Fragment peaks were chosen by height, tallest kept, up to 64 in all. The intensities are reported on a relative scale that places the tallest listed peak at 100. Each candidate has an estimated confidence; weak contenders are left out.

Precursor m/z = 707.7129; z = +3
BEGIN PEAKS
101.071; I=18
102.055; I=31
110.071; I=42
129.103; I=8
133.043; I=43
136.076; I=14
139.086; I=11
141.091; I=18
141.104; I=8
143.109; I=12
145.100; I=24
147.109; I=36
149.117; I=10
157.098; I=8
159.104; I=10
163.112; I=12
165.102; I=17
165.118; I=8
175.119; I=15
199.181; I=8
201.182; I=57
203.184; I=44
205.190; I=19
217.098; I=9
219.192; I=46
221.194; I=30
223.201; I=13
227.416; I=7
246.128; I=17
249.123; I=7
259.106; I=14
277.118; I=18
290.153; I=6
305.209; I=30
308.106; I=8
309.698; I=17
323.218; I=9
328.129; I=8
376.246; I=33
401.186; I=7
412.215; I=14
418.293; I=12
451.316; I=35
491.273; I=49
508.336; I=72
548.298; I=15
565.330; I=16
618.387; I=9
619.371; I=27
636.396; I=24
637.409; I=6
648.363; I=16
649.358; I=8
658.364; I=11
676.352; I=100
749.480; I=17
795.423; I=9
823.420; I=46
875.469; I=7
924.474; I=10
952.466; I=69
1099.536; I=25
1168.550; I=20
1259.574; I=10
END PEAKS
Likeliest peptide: [+304.2054]-ADGQFEFC[+57.0215]LLQGK[+304.2054]
ID confidence: 0.99
Calculated mass: 2120.1186 Da | Mass error: -0.8 ppm | Order not fixed by the main ion series: none
Peaks accounted for: 676.352: b4; 508.336: y2; 952.466: b6; 491.273: b2; 823.420: b5; 133.043: immonium C(cam); 451.316: y1; 376.246: b1; 102.055: immonium E; 305.209: tag ion; 619.371: y3-NH3; 1099.536: b7; 636.396: y3; 101.071: immonium Q; 749.480: y4; 648.363: a4; 548.298: b3; 1259.574: b8; 924.474: a6; 618.387: y3-H2O; 795.423: a5

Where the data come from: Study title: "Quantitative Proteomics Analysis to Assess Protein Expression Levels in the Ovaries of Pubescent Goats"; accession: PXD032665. The biological source of the sample is Capra hircus. Conditions of this sample: strain: Anhui white goat; material: ovary; itraq mix: prepubertal and pubertal ovaries. The digest was prepared with trypsin. Instrument = Q Exactive HF.